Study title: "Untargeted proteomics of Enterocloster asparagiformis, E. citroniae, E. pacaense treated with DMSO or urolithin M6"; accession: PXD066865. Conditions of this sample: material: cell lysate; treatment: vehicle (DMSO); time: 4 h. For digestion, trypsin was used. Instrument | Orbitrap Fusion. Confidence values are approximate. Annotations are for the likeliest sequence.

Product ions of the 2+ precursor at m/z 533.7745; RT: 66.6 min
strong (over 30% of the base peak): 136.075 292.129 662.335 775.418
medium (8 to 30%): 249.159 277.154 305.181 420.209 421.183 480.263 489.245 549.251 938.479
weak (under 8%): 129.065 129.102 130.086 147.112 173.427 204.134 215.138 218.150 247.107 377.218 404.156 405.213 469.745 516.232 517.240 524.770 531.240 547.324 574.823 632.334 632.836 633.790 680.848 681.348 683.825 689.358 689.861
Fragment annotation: b2 129.065, y1-H2O 129.102, y1-NH3 130.086, immonium Y 136.075, y1 147.112, y2 218.150, int(YI-CO) 249.159, int(YI) 277.154, b3 292.129, y3 305.181, a4 377.218, b4 405.213, y4 420.209, y8++ 469.745, parent-H2O++ 524.770, y5-H2O 531.240, y5 549.251, y6 662.335, y7 775.418, y8 938.479
Leading candidate: GAYILEDSAK
Probability correct: 0.99
Modifications: none
Share of listed intensity explained: 78%
Bonds covered: 8 of 9
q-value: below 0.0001
Protein's organism: Enterocloster citroniae